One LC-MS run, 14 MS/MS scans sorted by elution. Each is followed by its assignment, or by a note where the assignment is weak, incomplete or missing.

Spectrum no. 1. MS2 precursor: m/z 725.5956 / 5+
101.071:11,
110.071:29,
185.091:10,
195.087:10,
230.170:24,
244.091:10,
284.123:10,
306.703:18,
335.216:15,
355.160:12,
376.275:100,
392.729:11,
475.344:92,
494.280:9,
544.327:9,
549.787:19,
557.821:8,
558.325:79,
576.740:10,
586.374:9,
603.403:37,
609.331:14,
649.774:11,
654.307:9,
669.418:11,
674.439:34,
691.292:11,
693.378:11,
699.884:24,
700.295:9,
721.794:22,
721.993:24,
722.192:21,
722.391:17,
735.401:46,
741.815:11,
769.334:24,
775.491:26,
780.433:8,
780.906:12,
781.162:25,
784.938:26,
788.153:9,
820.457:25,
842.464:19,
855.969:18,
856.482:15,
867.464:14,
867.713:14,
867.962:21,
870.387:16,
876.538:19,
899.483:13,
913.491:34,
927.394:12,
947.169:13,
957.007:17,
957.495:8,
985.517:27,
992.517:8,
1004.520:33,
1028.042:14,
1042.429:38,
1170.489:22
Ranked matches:
  (+229.16)-GEAAAEK(+229.16)PGEAVAASPSK(+229.16)ANGQEN(+0.98)GHVK(+229.16) at M+2: fairly high, 90%
Matched peaks: 376.275 (y1); 475.344 (y2); 306.703 (y3^2); 669.418 (y4); 335.216 (y4^2); 392.729 (y5^2); 913.491 (y6); 549.787 (y8^2); 558.325 (b7^2); 699.884 (b10^2); 735.401 (b11^2); 784.938 (b12^2); 820.457 (b13^2); 855.969 (b14^2); 899.483 (b15^2); 780.433 (b18^3); 721.794 (parent-NH3^5); 185.091 (internal SP); 195.087 (internal GH); 284.123 (internal PGE); 355.160 (internal PGEA); 101.071 (immonium Q); 110.071 (immonium H); 230.170 (cleaved tag); 721.993 (parent-NH3^5 M+1); 722.192 (parent-NH3^5 M+2); 722.391 (parent-NH3^5 M+3)

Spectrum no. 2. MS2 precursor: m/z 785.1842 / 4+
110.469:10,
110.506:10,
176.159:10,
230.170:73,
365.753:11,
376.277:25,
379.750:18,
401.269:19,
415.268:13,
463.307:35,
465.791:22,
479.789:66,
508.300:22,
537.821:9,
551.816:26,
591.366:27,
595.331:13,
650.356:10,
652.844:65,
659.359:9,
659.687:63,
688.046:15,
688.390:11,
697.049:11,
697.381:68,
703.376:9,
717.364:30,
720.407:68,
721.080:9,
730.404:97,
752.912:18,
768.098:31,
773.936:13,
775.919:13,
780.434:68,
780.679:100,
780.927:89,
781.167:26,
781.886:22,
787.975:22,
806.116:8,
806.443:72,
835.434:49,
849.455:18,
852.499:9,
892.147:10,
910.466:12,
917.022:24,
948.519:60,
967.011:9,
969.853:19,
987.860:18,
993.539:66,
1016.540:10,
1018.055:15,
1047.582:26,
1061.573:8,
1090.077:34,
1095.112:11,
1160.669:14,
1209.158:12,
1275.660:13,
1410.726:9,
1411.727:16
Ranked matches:
  (+229.16)-K(+229.16)GNAEGSSDEEGK(+229.16)LVIDEQSK(+229.16) at M+1: high, 99%
Matched peaks: 376.277 (y1); 463.307 (y2); 591.366 (y3); 720.407 (y4); 835.434 (y5); 948.519 (y6); 1047.582 (y7); 1160.669 (y8); 787.975 (y10^2); 852.499 (y11^2); 917.022 (y12^2); 1018.055 (y14^2); 1061.573 (y15^2); 1090.077 (y16^2); 1275.660 (y20^2); 379.750 (b3^2); 415.268 (b4^2); 479.789 (b5^2); 508.300 (b6^2); 551.816 (b7^2); 595.331 (b8^2); 652.844 (b9^2); 717.364 (b10^2); 781.886 (b11^2); 659.687 (b13^3); 697.381 (b14^3); 1095.112 (b15^2); 730.404 (b15^3); 768.098 (b16^3); 1209.158 (b17^2); 806.443 (b17^3); 849.455 (b18^3); 892.147 (b19^3); 703.376 (y4-NH3); 780.434 (parent-H2O^4); 780.679 (parent-NH3^4); 230.170 (cleaved tag); 780.927 (parent-NH3^4 M+1)

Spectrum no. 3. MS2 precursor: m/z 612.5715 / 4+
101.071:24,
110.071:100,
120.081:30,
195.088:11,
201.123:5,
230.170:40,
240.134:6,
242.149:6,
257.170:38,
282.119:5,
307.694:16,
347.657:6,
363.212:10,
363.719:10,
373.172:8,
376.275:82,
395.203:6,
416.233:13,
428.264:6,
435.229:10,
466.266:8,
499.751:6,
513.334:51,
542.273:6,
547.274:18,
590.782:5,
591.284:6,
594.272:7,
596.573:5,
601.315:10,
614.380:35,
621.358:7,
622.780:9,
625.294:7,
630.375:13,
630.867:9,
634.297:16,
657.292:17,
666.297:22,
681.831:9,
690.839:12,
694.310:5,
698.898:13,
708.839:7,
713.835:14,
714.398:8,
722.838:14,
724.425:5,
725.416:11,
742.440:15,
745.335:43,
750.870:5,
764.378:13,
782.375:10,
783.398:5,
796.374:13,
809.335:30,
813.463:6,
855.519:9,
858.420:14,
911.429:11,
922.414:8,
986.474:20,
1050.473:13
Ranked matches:
  (+229.16)-GEMM(+15.99)DLQHGSLFLQTHK(+229.16) at M+1: high, 98%
Matched peaks: 376.275 (y1); 513.334 (y2); 257.170 (y2^2); 614.380 (y3); 307.694 (y3^2); 742.440 (y4); 855.519 (y5); 428.264 (y5^2); 698.898 (y10^2); 466.266 (y10^3); 416.233 (b2); 547.274 (b3); 694.310 (b4); 809.335 (b5); 922.414 (b6); 1050.473 (b7); 594.272 (b8^2); 622.780 (b9^2); 666.297 (b10^2); 722.838 (b11^2); 796.374 (b12^2); 724.425 (y4-H2O); 725.416 (y4-NH3); 363.212 (y4-NH3^2); 621.358 (y9-H2O^2); 745.335 (b5-CH4SO); 858.420 (b6-CH4SO); 986.474 (b7-CH4SO); 657.292 (b10-H2O^2); 713.835 (b11-H2O^2); 195.088 (internal HG); 201.123 (internal SL); 242.149 (internal LQ); 282.119 (internal HGS); 395.203 (internal HGSL); 101.071 (immonium Q); 110.071 (immonium H); 120.081 (immonium F); 230.170 (cleaved tag)

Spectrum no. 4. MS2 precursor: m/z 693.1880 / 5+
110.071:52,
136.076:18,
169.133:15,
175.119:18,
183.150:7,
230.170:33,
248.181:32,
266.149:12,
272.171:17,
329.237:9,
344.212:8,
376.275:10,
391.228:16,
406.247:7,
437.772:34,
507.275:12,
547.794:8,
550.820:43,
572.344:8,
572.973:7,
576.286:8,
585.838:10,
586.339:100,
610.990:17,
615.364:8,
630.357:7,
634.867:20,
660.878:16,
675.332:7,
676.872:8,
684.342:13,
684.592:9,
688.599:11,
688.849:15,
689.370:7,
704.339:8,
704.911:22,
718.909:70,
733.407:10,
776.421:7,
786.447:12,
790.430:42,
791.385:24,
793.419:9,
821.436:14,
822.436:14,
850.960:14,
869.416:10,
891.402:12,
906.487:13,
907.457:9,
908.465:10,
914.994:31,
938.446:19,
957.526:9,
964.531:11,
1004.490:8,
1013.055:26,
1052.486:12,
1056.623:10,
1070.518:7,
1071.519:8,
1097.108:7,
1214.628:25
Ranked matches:
  (+229.16)-ESAK(+229.16)PEAPPAPVQEK(+229.16)PLLSEEEIER at M+1: high, 99%
Matched peaks: 175.119 (y1); 675.332 (y5); 891.402 (y7); 1004.490 (y8); 1214.628 (y10); 786.447 (y11^2); 850.960 (y12^2); 914.994 (y13^2); 964.531 (y14^2); 1013.055 (y15^2); 1097.108 (y17^2); 437.772 (b4^2); 550.820 (b6^2); 586.339 (b7^2); 634.867 (b8^2); 718.909 (b10^2); 906.487 (y13-NH3^2); 266.149 (internal APP); 615.364 (internal QEK(+229.16)); 230.170 (cleaved tag)

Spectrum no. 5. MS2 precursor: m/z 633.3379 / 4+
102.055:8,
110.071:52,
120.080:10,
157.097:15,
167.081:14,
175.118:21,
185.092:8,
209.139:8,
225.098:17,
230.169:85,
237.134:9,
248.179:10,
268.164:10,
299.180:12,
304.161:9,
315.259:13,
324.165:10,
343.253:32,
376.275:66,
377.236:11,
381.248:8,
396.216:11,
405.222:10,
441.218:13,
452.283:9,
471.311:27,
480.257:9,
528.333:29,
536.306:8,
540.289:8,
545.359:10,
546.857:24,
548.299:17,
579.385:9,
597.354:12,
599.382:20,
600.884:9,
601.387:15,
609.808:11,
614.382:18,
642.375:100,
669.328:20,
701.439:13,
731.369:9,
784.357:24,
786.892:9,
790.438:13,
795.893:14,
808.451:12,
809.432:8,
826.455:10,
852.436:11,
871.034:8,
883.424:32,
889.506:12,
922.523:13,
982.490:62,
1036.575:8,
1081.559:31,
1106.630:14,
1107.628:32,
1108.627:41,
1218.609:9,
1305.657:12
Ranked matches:
  (+229.16)-LQGNPSLEGVSHVVVDEVHER at M+1: high, 99%
Matched peaks: 175.118 (y1); 304.161 (y2); 441.218 (y3); 540.289 (y4); 669.328 (y5); 784.357 (y6); 883.424 (y7); 982.490 (y8); 1081.559 (y9); 1218.609 (y10); 609.808 (y10^2); 1305.657 (y11); 731.369 (y13^2); 795.893 (y14^2); 852.436 (y15^2); 343.253 (b1); 471.311 (b2); 528.333 (b3); 642.375 (b4); 826.455 (b6); 786.892 (y14-H2O^2); 808.451 (b6-H2O); 809.432 (b6-NH3); 922.523 (b7-NH3); 315.259 (a1); 614.382 (a4); 157.097 (internal GV); 167.081 (internal PS-H2O); 185.092 (internal PS); 209.139 (internal HV-CO); 225.098 (internal SH); 237.134 (internal HV); 324.165 (internal VSH); 102.055 (immonium E); 110.071 (immonium H); 230.169 (cleaved tag)

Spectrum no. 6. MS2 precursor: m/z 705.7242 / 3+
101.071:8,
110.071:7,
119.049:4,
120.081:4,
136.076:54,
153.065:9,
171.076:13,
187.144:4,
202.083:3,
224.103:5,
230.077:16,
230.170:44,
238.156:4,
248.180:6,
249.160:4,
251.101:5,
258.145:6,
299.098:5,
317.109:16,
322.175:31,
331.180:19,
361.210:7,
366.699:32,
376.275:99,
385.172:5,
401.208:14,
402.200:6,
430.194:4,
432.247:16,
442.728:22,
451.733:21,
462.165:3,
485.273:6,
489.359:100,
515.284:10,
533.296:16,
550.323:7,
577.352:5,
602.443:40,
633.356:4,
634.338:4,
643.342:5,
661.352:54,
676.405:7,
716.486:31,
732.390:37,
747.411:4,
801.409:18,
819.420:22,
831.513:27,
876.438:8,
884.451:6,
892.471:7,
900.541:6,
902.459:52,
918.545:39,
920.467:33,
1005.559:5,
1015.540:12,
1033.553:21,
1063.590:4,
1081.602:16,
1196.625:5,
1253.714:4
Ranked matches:
  (+229.16)-MATQASTLYSN(+0.98)NIIK(+229.16) at M+1: fairly high, 85%
Matched peaks: 376.275 (y1); 489.359 (y2); 602.443 (y3); 716.486 (y4); 831.513 (y5); 918.545 (y6); 1081.602 (y7); 361.210 (b1); 432.247 (b2); 533.296 (b3); 661.352 (b4); 732.390 (b5); 819.420 (b6); 920.467 (b7); 1033.553 (b8); 1196.625 (b9); 900.541 (y6-H2O); 1063.590 (y7-H2O); 515.284 (b3-H2O); 643.342 (b4-H2O); 801.409 (b6-H2O); 902.459 (b7-H2O); 1015.540 (b8-H2O); 633.356 (a4); 892.471 (a7); 1005.559 (a8); 202.083 (internal N(+0.98)N-CO); 230.077 (internal N(+0.98)N); 251.101 (internal YS); 299.098 (internal SN(+0.98)N-H2O); 317.109 (internal SN(+0.98)N); 430.194 (internal SN(+0.98)NI); 101.071 (immonium Q); 136.076 (immonium Y); 230.170 (cleaved tag)

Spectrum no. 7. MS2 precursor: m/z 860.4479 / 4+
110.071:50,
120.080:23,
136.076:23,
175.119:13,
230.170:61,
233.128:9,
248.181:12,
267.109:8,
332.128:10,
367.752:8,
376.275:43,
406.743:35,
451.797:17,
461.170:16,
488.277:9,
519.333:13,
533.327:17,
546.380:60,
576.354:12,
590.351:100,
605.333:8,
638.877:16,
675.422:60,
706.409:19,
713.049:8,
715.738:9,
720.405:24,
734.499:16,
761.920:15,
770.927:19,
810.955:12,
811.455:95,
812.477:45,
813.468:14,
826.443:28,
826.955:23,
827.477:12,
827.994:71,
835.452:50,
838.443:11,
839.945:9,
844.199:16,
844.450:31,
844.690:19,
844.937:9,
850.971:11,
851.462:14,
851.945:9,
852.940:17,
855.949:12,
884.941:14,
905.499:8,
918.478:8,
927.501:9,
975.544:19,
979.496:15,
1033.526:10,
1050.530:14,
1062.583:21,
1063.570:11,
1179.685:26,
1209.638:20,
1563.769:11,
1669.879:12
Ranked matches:
  (+229.16)-FK(+229.16)PAYNPYTEPSM(+15.99)EVFSYHEGLK(+229.16) at M+1: fairly high, 95%
Matched peaks: 376.275 (y1); 546.380 (y3); 675.422 (y4); 812.477 (y5); 406.743 (y5^2); 975.544 (y6); 488.277 (y6^2); 1062.583 (y7); 1209.638 (y8); 605.333 (y8^2); 884.941 (y13^2); 734.499 (b2); 367.752 (b2^2); 451.797 (b4^2); 533.327 (b5^2); 1179.685 (b6); 590.351 (b6^2); 638.877 (b7^2); 720.405 (b8^2); 770.927 (b9^2); 1669.879 (b10); 835.452 (b10^2); 927.501 (b12^2); 852.940 (y13-CH4SO^2); 761.920 (b9-H2O^2); 826.443 (b10-H2O^2); 918.478 (b12-H2O^2); 844.199 (parent-CH4SO^4); 855.949 (parent-NH3^4); 267.109 (internal HE); 332.128 (internal PSM(+15.99)); 461.170 (internal EPSM(+15.99)); 110.071 (immonium H); 120.080 (immonium F); 136.076 (immonium Y); 230.170 (cleaved tag); 844.450 (parent-CH4SO^4 M+1)

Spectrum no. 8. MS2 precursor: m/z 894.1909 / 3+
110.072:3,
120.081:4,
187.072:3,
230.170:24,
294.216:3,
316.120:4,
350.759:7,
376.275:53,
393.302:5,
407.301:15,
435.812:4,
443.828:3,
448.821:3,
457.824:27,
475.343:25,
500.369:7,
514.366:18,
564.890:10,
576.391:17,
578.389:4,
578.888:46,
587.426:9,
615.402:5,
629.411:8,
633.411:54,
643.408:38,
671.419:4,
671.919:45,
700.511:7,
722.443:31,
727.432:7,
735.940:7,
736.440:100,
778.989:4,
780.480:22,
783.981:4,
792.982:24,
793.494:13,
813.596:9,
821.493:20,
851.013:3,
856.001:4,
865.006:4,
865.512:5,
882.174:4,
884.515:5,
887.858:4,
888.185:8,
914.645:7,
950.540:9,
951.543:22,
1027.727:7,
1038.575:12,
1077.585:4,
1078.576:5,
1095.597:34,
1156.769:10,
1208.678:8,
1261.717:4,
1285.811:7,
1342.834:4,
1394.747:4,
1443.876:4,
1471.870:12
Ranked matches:
  (+229.16)-K(+229.16)LLTLEEGELGSGNFGTVK(+229.16) at M+1: high, 99%
Matched peaks: 376.275 (y1); 475.343 (y2); 576.391 (y3); 633.411 (y4); 780.480 (y5); 951.543 (y7); 1038.575 (y8); 1095.597 (y9); 1208.678 (y10); 1394.747 (y12); 587.426 (b1); 294.216 (b1^2); 700.511 (b2); 350.759 (b2^2); 813.596 (b3); 407.301 (b3^2); 914.645 (b4); 457.824 (b4^2); 1027.727 (b5); 514.366 (b5^2); 1156.769 (b6); 578.888 (b6^2); 1285.811 (b7); 643.408 (b7^2); 1342.834 (b8); 671.919 (b8^2); 1471.870 (b9); 736.440 (b9^2); 792.982 (b10^2); 821.493 (b11^2); 865.006 (b12^2); 950.540 (b14^2); 615.402 (y4-H2O); 1077.585 (y9-H2O); 1078.576 (y9-NH3); 448.821 (b4-H2O^2); 727.432 (b9-H2O^2); 783.981 (b10-H2O^2); 856.001 (b12-H2O^2); 884.515 (b13-H2O^2); 1443.876 (a9); 887.858 (parent-H2O^3); 888.185 (parent-NH3^3); 187.072 (internal EG); 120.081 (immonium F); 230.170 (cleaved tag); 865.512 (b12^2 M+1)

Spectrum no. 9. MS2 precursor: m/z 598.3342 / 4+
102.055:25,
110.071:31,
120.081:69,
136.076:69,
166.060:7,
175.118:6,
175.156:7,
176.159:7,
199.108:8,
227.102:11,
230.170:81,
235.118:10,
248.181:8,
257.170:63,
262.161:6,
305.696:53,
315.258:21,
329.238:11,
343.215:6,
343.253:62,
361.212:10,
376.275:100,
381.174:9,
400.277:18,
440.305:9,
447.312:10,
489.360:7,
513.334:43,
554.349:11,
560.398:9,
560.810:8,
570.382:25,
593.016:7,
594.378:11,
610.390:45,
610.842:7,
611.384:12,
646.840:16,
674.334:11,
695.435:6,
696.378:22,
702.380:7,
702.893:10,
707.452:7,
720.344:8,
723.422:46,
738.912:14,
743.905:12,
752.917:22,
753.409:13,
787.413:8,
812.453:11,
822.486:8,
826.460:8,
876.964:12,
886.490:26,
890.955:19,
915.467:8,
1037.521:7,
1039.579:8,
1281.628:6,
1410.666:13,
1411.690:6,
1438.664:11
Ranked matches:
  (+229.16)-LPPGEYIVVPSTFEPHK(+229.16) and a sodium ion in place of a proton (+21.982 Da), position not fixed by the fragments: fairly high, 90%
Matched peaks: 376.275 (y1); 513.334 (y2); 257.170 (y2^2); 610.390 (y3); 305.696 (y3^2); 646.840 (y9^2); 696.378 (y10^2); 752.917 (y11^2); 343.253 (b1); 440.305 (b2); 594.378 (b4); 723.422 (b5); 886.490 (b6); 743.905 (y11-H2O^2); 315.258 (a1); 235.118 (internal PH); 381.174 (internal PPGE); 102.055 (immonium E); 110.071 (immonium H); 120.081 (immonium F); 136.076 (immonium Y); 230.170 (cleaved tag)

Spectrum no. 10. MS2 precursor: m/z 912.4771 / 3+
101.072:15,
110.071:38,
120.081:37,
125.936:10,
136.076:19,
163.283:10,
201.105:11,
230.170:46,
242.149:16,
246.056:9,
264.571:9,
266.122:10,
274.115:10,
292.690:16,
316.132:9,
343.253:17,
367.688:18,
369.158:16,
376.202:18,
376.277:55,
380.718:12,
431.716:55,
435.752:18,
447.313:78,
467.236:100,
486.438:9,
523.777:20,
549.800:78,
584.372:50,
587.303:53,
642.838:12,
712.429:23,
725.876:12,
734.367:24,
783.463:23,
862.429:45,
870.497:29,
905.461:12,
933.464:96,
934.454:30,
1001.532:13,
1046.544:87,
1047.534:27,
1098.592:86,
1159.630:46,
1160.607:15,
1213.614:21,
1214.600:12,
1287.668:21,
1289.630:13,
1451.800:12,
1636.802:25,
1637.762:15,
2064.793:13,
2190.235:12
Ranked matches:
  (+229.16)-N(+0.98)NQFQALLQYADPMSAQHAK(+229.16) at M+1: low, 45%
  (+229.16)-NN(+0.98)QFQALLQYADPMSAQHAK(+229.16) at M+1: very low, 35%
  (+229.16)-NNQ(+0.98)FQALLQYADPMSAQHAK(+229.16) at M+1: very low, 10%
Matched peaks (best match): 376.277 (y1); 447.313 (y2); 584.372 (y3); 292.690 (y3^2); 712.429 (y4); 783.463 (y5); 870.497 (y6); 435.752 (y6^2); 1001.532 (y7); 1098.592 (y8); 549.800 (y8^2); 1213.614 (y9); 642.838 (y10^2); 587.303 (b3); 734.367 (b4); 862.429 (b5); 933.464 (b6); 1046.544 (b7); 1159.630 (b8); 1636.802 (b12); 242.149 (internal LQ); 266.122 (internal QH); 316.132 (internal PMS); 101.072 (immonium Q); 110.071 (immonium H); 120.081 (immonium F); 136.076 (immonium Y); 230.170 (cleaved tag)

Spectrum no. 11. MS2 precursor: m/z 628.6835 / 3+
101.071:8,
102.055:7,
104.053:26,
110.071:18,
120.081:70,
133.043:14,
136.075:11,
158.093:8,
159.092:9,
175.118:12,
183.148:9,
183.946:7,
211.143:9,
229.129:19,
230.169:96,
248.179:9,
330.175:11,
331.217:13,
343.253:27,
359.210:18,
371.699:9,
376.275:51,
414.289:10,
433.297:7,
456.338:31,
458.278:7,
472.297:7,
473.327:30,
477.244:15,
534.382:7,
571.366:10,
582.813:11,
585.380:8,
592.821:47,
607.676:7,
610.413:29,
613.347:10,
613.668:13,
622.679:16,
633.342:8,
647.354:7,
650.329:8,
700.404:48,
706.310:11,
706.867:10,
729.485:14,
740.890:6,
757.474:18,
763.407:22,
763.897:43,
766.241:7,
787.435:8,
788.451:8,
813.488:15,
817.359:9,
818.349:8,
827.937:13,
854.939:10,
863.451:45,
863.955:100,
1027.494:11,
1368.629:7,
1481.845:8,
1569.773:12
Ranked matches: unassigned

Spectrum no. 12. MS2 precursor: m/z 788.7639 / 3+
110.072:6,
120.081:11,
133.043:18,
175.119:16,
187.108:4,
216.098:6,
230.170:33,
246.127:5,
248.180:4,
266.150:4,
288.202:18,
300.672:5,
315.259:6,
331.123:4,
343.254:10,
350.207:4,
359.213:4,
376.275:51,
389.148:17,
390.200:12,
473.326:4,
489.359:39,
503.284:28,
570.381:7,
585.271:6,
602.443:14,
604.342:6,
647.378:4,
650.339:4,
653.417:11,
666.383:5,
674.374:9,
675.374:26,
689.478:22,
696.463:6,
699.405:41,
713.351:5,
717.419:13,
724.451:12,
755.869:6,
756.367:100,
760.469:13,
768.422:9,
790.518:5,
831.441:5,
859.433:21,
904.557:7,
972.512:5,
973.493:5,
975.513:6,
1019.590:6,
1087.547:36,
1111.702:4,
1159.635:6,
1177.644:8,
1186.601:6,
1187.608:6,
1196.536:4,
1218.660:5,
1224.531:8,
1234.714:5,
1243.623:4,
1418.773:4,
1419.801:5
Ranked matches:
  (+229.16)-C(+57.02)LPVC(+57.02)IDVGTDNTSLLK(+229.16) at M+1: high, 99%
Matched peaks: 376.275 (y1); 489.359 (y2); 602.443 (y3); 689.478 (y4); 790.518 (y5); 904.557 (y6); 1019.590 (y7); 1177.644 (y9); 390.200 (b1); 503.284 (b2); 699.405 (b4); 859.433 (b5); 972.512 (b6); 1087.547 (b7); 1186.601 (b8); 1243.623 (b9); 1159.635 (y9-H2O); 831.441 (a5); 331.123 (internal TDN); 389.148 (internal C(+57.02)ID); 585.271 (internal PVC(+57.02)ID); 133.043 (immonium C(cam)); 230.170 (cleaved tag); 1187.608 (b8 M+1)

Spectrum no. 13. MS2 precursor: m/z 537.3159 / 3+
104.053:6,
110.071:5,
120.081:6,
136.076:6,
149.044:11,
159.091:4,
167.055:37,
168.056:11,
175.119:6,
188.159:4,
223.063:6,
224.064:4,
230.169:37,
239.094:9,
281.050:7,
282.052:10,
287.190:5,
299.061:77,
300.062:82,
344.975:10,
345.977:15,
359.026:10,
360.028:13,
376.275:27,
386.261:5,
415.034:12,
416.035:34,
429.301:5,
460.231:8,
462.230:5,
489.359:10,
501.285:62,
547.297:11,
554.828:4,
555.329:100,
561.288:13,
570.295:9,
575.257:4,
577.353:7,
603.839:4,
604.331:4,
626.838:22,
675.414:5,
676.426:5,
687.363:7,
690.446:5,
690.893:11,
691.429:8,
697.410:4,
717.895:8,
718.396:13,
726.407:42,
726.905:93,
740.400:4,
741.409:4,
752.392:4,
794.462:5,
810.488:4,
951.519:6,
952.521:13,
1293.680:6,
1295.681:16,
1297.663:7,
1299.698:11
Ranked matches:
  (+229.16)-GVDWILGEIK(+229.16) and a sodium ion in place of a proton (+21.982 Da), position not fixed by the fragments: fairly high, 90%
Matched peaks: 376.275 (y1); 489.359 (y2); 697.410 (y4); 810.488 (y5); 555.329 (y7^2); 287.190 (b1); 386.261 (b2); 501.285 (b3); 687.363 (b4); 603.839 (y8-H2O^2); 604.331 (y8-NH3^2); 159.091 (immonium W); 230.169 (cleaved tag)

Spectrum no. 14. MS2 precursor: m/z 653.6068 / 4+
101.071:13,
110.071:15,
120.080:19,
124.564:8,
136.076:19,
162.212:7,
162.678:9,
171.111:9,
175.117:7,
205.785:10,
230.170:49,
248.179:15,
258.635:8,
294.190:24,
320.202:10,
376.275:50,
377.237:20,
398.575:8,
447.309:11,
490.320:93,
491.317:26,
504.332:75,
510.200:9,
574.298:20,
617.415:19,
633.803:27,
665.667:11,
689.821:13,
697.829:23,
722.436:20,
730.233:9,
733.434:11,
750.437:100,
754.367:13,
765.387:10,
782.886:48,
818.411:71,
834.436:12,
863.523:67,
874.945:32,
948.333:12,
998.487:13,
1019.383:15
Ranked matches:
  (+229.16)-FIPYLIAGIQHSC(+57.02)QDIGAK(+229.16), carrying a sodium ion in place of a proton (+21.982 Da) at an undetermined site: fairly high, 90%
Matched peaks: 376.275 (y1); 447.309 (y2); 504.332 (y3); 617.415 (y4); 633.803 (y9^2); 697.829 (y10^2); 754.367 (y11^2); 782.886 (y12^2); 818.411 (y13^2); 874.945 (y14^2); 377.237 (b1); 490.320 (b2); 750.437 (b4); 863.523 (b5); 722.436 (a4); 171.111 (internal GI); 101.071 (immonium Q); 110.071 (immonium H); 120.080 (immonium F); 136.076 (immonium Y); 230.170 (cleaved tag)

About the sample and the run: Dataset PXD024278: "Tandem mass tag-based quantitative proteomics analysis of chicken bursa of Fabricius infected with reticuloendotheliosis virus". Sample organism: Gallus gallus. The sample: strain: specific-pathogen-free chicken; material: bursa of Fabricius; fraction: 5. Enzyme: trypsin. The measurements used Q Exactive Plus as the mass spectrometer and HCD for fragmentation.